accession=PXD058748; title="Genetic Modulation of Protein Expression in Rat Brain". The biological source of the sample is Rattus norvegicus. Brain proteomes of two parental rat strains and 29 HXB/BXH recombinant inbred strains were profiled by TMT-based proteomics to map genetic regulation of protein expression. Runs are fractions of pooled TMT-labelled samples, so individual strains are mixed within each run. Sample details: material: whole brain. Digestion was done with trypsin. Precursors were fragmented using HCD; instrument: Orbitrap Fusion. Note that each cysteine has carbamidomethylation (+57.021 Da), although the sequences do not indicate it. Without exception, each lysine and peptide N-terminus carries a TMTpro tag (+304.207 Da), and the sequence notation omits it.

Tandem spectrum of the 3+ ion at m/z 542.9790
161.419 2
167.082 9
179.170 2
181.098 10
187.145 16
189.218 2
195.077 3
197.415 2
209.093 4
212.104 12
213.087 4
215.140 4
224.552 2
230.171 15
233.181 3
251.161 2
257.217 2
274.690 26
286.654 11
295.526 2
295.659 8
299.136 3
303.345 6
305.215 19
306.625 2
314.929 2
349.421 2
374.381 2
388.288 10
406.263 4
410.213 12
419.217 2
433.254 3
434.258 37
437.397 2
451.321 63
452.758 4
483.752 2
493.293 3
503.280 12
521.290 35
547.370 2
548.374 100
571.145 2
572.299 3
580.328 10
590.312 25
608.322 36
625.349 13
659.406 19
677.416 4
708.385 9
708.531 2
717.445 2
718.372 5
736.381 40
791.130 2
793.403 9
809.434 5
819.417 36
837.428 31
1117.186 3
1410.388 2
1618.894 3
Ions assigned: 451.321 = y1, 548.374 = y2, 274.690 = y2 2+, 677.416 = y3, 434.258 = b1, 521.290 = b2, 608.322 = b3, 736.381 = b4, 837.428 = b5, 659.406 = y3-H2O, 503.280 = b2-H2O, 590.312 = b3-H2O, 718.372 = b4-H2O, 819.417 = b5-H2O, 406.263 = a1, 493.293 = a2, 580.328 = a3, 708.385 = a4, 809.434 = a5, 187.145 = internal TI-CO, 215.140 = internal TI, 305.215 = intact tag
Rank 1: ESSQTIEPK (0.99)
Modifications: only the fixed ones; Formula: C58[13C]14H121N13[15N]4O24; Calculated mass: 1625.9121 Da; Precursor mass error: +1.9 ppm; Cleavages seen: 8 of 8; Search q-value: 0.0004; Organism: Rattus norvegicus; Measured neutral mass: 1625.915 Da